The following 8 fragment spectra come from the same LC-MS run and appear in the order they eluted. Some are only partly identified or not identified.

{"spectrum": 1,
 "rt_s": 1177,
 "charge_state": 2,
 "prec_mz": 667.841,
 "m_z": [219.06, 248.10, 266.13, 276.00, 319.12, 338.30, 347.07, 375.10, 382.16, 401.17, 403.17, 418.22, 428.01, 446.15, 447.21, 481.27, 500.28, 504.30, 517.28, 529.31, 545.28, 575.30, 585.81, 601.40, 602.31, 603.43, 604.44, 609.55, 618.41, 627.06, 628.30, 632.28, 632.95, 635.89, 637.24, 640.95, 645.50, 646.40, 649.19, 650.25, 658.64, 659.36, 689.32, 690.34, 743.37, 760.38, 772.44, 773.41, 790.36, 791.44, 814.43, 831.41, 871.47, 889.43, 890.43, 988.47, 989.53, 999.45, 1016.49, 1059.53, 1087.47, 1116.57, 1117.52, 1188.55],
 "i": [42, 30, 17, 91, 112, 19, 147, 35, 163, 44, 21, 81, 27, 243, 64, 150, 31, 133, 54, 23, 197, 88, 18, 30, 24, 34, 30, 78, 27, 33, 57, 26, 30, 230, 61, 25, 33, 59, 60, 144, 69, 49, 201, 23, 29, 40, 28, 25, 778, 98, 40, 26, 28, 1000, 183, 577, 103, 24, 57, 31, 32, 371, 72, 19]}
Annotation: none
Peptide call: not identified

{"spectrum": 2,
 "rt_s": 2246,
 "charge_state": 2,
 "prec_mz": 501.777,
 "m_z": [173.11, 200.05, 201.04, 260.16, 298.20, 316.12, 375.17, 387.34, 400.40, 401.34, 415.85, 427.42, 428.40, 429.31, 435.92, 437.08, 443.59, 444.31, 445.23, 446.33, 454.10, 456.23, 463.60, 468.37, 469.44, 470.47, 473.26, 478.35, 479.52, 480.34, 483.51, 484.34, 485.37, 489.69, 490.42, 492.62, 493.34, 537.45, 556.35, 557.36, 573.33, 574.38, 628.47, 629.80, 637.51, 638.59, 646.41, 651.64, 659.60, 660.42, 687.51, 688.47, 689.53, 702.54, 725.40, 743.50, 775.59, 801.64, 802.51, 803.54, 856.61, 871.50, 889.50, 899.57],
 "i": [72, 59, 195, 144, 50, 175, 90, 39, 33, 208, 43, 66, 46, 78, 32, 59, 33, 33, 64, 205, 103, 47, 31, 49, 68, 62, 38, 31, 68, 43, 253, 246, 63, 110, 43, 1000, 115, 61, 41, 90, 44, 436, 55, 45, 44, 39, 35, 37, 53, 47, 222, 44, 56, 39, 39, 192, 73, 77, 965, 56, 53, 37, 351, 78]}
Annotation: y2 = 260.16, y3 = 375.17, y4 = 446.33, y5 = 574.38, y6 = 687.51, y7 = 802.51, b2 = 201.04, b3 = 316.12, b5 = 557.36, b6 = 628.47, b7 = 743.50, y5-H2O = 556.35, b3-H2O = 298.20, b7-H2O = 725.40, a2 = 173.11, precursor-H2O++ = 492.62, y6 isotope = 688.47, y7 isotope = 803.54
Peptide call: EADLKADIK, probability 99%
Formula: C43H75N11O16
Order not fixed by the main ion series: E1-A2, I8-K9

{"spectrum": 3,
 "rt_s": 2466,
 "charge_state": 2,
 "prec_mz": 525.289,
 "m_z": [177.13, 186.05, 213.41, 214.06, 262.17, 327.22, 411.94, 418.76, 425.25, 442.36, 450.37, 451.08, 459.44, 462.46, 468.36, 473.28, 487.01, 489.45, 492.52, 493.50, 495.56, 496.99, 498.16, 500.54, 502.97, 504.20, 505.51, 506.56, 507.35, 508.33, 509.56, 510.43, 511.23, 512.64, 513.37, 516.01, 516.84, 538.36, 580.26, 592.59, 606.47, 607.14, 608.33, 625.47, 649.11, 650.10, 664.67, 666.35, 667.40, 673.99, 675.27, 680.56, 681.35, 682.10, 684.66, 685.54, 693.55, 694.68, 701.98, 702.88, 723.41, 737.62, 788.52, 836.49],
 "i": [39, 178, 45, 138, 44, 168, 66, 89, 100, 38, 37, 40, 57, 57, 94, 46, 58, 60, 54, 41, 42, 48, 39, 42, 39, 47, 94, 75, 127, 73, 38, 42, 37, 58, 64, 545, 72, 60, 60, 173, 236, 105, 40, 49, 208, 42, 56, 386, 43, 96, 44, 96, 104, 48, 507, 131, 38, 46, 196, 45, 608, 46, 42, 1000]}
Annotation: y2 = 262.17, y3 = 425.25, y4 = 538.36, y5 = 666.35, y6 = 723.41, y7 = 836.49, y7++ = 418.76, y8++ = 468.36, b2 = 214.06, b3 = 327.22, b6 = 625.47, b7 = 788.52, a2 = 186.05, precursor-H2O++ = 516.01, y5 isotope = 667.40
Peptide call: NVIGQIYSR, probability 95%
Formula: C46H76N14O14
Order not fixed by the main ion series: S8-R9

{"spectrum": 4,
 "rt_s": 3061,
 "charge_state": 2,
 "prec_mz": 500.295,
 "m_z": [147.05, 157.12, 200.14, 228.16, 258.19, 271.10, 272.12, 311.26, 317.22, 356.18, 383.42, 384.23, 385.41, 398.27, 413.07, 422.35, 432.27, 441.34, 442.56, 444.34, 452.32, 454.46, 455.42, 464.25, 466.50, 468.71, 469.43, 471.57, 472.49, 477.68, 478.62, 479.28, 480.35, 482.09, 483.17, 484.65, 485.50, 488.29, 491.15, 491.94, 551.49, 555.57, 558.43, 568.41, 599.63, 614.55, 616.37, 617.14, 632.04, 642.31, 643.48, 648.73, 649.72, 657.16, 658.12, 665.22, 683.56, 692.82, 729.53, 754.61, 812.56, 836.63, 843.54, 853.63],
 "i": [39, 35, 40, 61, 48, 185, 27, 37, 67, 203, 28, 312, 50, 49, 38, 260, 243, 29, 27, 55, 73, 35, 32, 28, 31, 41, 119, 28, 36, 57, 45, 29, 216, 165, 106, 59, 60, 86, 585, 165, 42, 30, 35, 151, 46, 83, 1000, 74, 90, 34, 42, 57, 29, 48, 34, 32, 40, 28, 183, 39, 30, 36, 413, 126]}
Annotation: y1 = 147.05, y3 = 317.22, y4 = 432.27, y6 = 616.37, y7 = 729.53, y8 = 843.54, y8++ = 422.35, b2 = 157.12, b3 = 271.10, b4 = 384.23, b6 = 568.41, b9 = 853.63, y2-H2O = 228.16, b5-H2O = 479.28, b5-NH3 = 480.35, a4 or y7-H2O++ = 356.18, precursor-H2O++ = 491.15, b4 isotope = 385.41
Peptide call: GVNILADAVK, probability 95%
Formula: C44H78N12O14
Order not fixed by the main ion series: G1-V2, L5-A6, A8-V9

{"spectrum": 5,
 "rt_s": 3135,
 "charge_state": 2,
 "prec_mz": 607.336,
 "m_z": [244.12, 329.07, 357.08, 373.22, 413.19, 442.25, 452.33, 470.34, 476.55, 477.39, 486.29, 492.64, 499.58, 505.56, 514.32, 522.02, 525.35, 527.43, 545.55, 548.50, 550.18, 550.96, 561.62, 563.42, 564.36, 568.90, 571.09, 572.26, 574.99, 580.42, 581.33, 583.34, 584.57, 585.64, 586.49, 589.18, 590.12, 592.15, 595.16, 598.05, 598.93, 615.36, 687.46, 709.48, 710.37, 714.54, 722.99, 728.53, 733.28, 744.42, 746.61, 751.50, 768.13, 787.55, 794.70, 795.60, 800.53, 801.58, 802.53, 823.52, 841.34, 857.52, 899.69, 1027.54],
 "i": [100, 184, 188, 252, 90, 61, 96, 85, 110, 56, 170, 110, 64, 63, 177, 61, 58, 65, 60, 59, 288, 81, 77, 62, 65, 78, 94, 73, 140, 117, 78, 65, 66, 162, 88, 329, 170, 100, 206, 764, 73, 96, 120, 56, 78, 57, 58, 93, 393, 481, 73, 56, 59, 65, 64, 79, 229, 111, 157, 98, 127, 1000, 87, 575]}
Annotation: y3 = 373.22, y4 = 486.29, y5 = 615.36, y6 = 744.42, y7 = 857.52, y9 = 1027.54, y9++ = 514.32, b3 = 244.12, b4 = 357.08, b5 = 470.34, b7 = 728.53, b8 = 841.34, b5-H2O = 452.33, b7-H2O = 710.37, b8-H2O = 823.52, a5 = 442.25, precursor-H2O++ = 598.05
Peptide call: SVGIIEEIPEK, probability 98%
Formula: C54H92N12O19
Order not fixed by the main ion series: S1-V2, P9-K11

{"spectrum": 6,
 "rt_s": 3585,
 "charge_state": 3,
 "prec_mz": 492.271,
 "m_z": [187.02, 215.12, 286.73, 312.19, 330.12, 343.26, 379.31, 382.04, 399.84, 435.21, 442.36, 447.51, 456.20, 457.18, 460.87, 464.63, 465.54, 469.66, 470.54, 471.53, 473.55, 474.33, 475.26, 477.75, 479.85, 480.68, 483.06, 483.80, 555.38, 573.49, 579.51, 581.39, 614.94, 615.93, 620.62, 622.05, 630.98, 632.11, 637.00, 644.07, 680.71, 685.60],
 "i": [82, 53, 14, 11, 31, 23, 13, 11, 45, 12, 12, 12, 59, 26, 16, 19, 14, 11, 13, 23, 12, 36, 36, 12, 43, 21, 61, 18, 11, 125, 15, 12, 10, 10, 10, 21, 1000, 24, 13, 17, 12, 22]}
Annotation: y6 = 685.60, y6++ = 343.26, y7++ = 399.84, y8++ = 456.20, y10++ = 573.49, y11++ = 630.98, b2 = 215.12, b3 = 330.12, y11-H2O++ = 622.05, b4-H2O = 475.26, a2 = 187.02
Peptide call: DVDYALLIGSRPR, probability 95%
Formula: C65H107N19O20
Order not fixed by the main ion series: D1-V2, Y4-A5, I8-R13

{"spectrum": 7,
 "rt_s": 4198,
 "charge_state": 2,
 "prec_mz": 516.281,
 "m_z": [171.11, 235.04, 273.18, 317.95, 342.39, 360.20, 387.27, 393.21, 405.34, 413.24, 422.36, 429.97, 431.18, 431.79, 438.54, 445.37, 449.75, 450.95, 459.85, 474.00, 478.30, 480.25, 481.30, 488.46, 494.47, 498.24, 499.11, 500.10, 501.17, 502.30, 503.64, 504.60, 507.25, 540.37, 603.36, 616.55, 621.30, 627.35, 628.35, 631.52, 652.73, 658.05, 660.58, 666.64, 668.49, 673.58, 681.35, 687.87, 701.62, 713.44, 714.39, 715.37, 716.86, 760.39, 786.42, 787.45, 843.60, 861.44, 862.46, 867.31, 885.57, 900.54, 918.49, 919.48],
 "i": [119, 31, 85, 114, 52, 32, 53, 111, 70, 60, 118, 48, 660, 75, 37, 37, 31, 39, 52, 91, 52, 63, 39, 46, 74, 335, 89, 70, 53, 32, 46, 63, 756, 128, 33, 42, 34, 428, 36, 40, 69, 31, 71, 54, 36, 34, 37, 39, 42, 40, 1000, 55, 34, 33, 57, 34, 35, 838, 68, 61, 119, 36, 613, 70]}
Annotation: y3 = 393.21, y4 = 540.37, y5 = 627.35, y6 = 714.39, y7 = 861.44, y7++ = 431.18, y8 = 918.49, b2 = 171.11, b4 = 405.34, b7 = 786.42, b8 = 885.57, y7-H2O++ = 422.36, y8-H2O = 900.54, b4-H2O = 387.27, b6-H2O = 621.30, precursor-H2O++ = 507.25, y5 isotope = 628.35, y6 isotope = 715.37, b7 isotope = 787.45, y7 isotope = 862.46, y8 isotope = 919.48
Peptide call: LGFSSFFVK, probability 98%
Formula: C52H74N10O12
Order not fixed by the main ion series: none

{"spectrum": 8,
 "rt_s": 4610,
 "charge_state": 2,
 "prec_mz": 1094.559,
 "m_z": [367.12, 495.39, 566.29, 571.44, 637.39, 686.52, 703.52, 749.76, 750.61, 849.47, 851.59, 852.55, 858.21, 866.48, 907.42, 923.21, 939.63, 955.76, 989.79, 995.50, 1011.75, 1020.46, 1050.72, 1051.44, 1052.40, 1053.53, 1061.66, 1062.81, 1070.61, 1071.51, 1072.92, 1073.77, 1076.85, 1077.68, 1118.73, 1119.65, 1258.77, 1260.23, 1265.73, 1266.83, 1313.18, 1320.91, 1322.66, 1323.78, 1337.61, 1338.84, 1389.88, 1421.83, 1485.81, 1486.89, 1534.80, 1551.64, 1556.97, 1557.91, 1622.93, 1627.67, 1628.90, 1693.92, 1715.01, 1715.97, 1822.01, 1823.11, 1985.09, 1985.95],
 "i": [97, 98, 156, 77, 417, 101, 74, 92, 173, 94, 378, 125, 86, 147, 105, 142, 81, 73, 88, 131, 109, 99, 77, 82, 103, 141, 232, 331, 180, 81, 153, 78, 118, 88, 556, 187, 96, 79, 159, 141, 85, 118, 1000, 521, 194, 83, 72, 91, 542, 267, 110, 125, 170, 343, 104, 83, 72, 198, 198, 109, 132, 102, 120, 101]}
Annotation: none
Peptide call: unidentified

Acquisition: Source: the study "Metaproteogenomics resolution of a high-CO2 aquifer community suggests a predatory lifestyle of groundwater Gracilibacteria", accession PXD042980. Metaproteogenomics of a high-CO2 cold-water geyser groundwater community enriched in Gracilibacteria, sampled over a 12-day time series. Groundwater was sequentially filtered onto 0.2-µm and 0.1-µm filters; metaproteomes were measured for a time series of 0.2-µm filters, pooled size fractions and a bulk 0.1-µm filter to infer Gracilibacteria lifestyle from expressed proteins. Conditions of this sample: organism: groundwater microbial community; material: filtered groundwater biomass; setting: high-CO2 cold-water geyser groundwater; extract: SDS protein extract, in-gel tryptic digest. Protease for the digest: trypsin. Instrument and fragmentation method: LTQ Orbitrap Elite, CID. Fragments were measured at unit resolution, so match them within 0.5 m/z.